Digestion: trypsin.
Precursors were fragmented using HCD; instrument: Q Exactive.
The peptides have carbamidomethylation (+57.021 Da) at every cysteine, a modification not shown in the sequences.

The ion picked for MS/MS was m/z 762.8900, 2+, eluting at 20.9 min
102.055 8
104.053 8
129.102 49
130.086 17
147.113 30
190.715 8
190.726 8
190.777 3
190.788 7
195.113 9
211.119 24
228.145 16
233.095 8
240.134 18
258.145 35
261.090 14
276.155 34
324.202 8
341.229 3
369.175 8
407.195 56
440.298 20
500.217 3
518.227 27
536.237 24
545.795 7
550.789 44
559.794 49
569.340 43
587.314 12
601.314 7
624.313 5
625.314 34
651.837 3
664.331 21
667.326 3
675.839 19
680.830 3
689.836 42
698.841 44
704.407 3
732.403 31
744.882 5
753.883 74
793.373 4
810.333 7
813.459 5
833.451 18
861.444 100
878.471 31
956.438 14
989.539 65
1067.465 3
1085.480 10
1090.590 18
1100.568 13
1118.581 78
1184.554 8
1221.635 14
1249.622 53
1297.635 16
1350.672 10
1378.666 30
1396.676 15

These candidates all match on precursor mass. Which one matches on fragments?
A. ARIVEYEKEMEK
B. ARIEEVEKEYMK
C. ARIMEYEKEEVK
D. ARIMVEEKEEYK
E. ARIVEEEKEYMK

Select A (ARIVEYEKEMEK).

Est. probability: 99%
Matched peaks: 102.055 (imm(E)), 104.053 (imm(M)), 129.102 (y1-18), 130.086 (y1-17), 147.113 (y1), 211.119 (b2-17), 228.145 (b2), 233.095 (int. EM-28), 258.145 (y2-18), 261.090 (int. EM), 276.155 (y2), 324.202 (b3-17), 341.229 (b3), 407.195 (y3), 440.298 (b4), 518.227 (y4-18), 536.237 (y4), 550.789 (b9-18^2), 559.794 (b9^2), 569.340 (b5), 625.314 (b10^2), 664.331 (y5), 680.830 (b11-18^2), 689.836 (b11^2), 704.407 (a6), 732.403 (b6), 753.883 (precursor-18^2), 793.373 (y6), 833.451 (a7), 861.444 (b7), 956.438 (y7), 989.539 (b8), 1067.465 (y8-18), 1085.480 (y8), 1090.590 (a9), 1100.568 (b9-18), 1118.581 (b9), 1184.554 (y9), 1221.635 (a10), 1249.622 (b10), 1297.635 (y10), 1350.672 (a11), 1378.666 (b11)